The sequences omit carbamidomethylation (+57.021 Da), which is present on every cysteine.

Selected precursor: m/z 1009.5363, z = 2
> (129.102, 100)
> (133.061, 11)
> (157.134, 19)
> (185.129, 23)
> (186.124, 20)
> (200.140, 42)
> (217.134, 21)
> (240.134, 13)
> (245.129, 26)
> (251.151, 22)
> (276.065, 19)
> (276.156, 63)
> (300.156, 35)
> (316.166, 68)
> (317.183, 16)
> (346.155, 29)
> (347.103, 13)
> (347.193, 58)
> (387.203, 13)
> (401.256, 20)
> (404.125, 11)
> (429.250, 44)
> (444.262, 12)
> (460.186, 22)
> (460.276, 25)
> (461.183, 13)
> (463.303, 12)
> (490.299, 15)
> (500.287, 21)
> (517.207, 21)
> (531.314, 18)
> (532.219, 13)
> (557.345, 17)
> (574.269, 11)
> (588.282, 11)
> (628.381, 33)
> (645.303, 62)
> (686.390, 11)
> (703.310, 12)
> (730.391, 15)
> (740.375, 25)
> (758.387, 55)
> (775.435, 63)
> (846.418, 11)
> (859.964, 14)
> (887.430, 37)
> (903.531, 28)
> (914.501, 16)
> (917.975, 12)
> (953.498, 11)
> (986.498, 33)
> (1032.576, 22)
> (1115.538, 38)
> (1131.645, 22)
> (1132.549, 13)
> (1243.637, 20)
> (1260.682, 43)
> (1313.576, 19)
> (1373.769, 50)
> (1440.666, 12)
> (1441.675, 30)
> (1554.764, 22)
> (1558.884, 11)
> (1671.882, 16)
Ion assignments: internal PFA = 316.17, y7 = 775.44, y2 = 276.16, b6 = 645.30, y3 = 347.19, b7 = 758.39, y12 = 1373.77, internal PFAI = 429.25, y11 = 1260.68, internal AK = 200.14, b10 = 1115.54, b8 = 887.43, b3 = 300.16, internal PFAIAK = 628.38, b9 = 986.50, internal CGK = 346.16, y8 = 903.53, internal PF = 245.13, b7-H2O = 740.38, y4 = 460.28, b2 = 185.13, b4 = 460.19, y10 = 1131.65, y9 = 1032.58, b5 = 517.21, internal PF-CO = 217.13, internal PFAIA = 500.29, b11 = 1243.64, internal GK = 186.12, a2 = 157.13, internal DC = 276.07, y5 = 531.31, b15 = 1671.88, a7 = 730.39, y15²⁺ = 859.96, internal DCGK = 461.18, internal ADC = 347.10, internal KPFA = 444.26, internal ADCG = 404.13, y14 = 1558.88
Hits:
1. IADCGKIEVEKPFAIAKE (very strong)
PTMs: only the fixed ones; Theoretical neutral mass: 2017.0554 Da; Precursor error: +1.3 ppm; Backbone bonds with an ion: 14 of 17; Precursor neutral mass: 2017.058 Da

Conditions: Sampled organism(s): Homo sapiens. Experimental condition: clinical group: histologically normal; time: fetal; material: liver; extract: basic reversed-phase peptide fractionation; method: basic reversed-phase fractionation, LTQ Orbitrap Elite; fraction: 09. Fragmented by HCD.